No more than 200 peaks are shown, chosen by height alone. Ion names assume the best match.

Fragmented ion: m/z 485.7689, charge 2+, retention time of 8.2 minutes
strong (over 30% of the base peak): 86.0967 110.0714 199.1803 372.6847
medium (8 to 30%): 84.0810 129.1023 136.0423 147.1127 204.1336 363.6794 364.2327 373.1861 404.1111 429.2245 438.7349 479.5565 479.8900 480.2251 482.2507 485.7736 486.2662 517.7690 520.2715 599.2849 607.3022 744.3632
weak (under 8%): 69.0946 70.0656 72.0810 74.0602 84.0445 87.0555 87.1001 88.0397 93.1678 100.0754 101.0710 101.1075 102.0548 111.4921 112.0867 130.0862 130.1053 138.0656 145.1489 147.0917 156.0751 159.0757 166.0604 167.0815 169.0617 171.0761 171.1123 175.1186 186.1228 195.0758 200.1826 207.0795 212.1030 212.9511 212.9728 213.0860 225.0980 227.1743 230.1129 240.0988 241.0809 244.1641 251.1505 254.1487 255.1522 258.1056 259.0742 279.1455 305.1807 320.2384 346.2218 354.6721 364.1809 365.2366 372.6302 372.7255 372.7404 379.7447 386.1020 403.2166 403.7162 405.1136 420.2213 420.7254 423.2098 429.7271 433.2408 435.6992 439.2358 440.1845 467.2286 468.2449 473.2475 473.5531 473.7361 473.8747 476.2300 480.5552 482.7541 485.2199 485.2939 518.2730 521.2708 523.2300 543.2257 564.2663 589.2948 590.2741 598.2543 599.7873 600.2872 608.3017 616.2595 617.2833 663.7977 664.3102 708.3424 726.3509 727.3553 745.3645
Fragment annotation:
- 74.0602: immonium T
- 84.0810: immonium K-17
- 86.0967: immonium L/I
- 87.1001: immonium L/I M+1
- 101.1075: immonium K
- 110.0714: immonium H
- 129.1023: y1-18
- 130.0862: y1-17
- 130.1053: y1-18 M+1
- 147.1127: y1
- 159.0757: internal TG
- 186.1228: y2-18
- 199.1803: a2
- 200.1826: a2 M+1
- 204.1336: y2
- 212.1030: internal GAT-18
- 225.0980: internal HS
- 227.1743: b2
- 230.1129: internal GAT
- 251.1505: internal IH
- 305.1807: y3
- 346.2218: b3-18
- 363.6794: y8-18^2+
- 364.1809: y8-18^2+ M+1
- 364.2327: b3
- 365.2366: b3 M+1
- 372.6847: y8^2+
- 373.1861: y8^2+ M+1
- 420.2213: y9-18^2+
- 420.7254: y9-18^2+ M+1
- 429.2245: y9^2+
- 429.7271: y9^2+ M+1
- 433.2408: y5
- 520.2715: y6
- 521.2708: y6 M+1
- 589.2948: y7-18
- 590.2741: y7-17
- 607.3022: y7
- 608.3017: y7 M+1
- 726.3509: y8-18
- 727.3553: y8-18 M+1
- 744.3632: y8
- 745.3645: y8 M+1
Interpretation: IIHSSGATGK
Conf.: 99%
Other contenders: none found
Theoretical neutral mass: 969.5243 Da | Mass error: -1.1 ppm | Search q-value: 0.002 | Protein match: Zeta-crystallin (CRYZ, O97764) | Precursor neutral mass: 969.523 Da | Peptide ends: one end was not made by the enzyme | Stretches of unproven order: G6-A7

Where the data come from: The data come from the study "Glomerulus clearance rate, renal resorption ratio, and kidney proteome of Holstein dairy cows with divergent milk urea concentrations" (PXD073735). The specimen is from Bos taurus. Sample conditions: strain: German Holstein; material: kidney cortex and medulla; medium: total mixed ration, 15% crude protein. Digestion protease: trypsin. Mass spectrometer used: Q Exactive HF.